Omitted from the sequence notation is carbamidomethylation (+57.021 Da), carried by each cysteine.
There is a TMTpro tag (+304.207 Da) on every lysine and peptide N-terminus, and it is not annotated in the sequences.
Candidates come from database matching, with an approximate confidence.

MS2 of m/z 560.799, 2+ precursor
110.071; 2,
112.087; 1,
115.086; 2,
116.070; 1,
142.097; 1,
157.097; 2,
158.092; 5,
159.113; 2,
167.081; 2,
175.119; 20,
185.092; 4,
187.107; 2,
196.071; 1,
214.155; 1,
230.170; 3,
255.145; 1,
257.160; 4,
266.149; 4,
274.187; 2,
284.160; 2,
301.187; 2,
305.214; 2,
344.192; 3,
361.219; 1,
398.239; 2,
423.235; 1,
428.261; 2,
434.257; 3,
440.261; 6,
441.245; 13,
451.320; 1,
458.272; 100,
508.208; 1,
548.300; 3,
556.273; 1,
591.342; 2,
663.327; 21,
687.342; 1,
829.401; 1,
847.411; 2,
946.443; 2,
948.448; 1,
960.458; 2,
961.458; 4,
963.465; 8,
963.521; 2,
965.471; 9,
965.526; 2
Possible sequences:
1. ENDPSVR, very strong, 99%
Modifications: only the fixed ones
Chemical formula: C40[13C]7H78N12[15N]2O17
Monoisotopic mass: 1119.5845 Da
Explained intensity: 80%
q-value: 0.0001
Taxon: Mus musculus
Matched peaks:
m/z 175.119: y1
m/z 274.187: y2
m/z 361.219: y3
m/z 458.272: y4
m/z 687.342: y6
m/z 434.257: b1
m/z 548.300: b2
m/z 663.327: b3
m/z 847.411: b5
m/z 158.092: y1-NH3
m/z 257.160: y2-NH3
m/z 344.192: y3-NH3
m/z 440.261: y4-H2O
m/z 441.245: y4-NH3
m/z 556.273: y5-NH3
m/z 829.401: b5-H2O
m/z 157.097: int PS-CO
m/z 159.113: int SV-CO
m/z 167.081: int PS-H2O
m/z 185.092: int PS
m/z 187.107: int SV
m/z 266.149: int PSV-H2O
m/z 284.160: int PSV
m/z 112.087: immonium R-NH3
m/z 305.214: cleaved tag

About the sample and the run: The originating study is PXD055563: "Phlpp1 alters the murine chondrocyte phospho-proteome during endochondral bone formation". The sample is from Mus musculus. Sample details: material: chondrocytes; extract: total protein (unenriched); fraction: 07. The protein sample was treated with trypsin for digestion. Acquisition instrument: Orbitrap Fusion Lumos.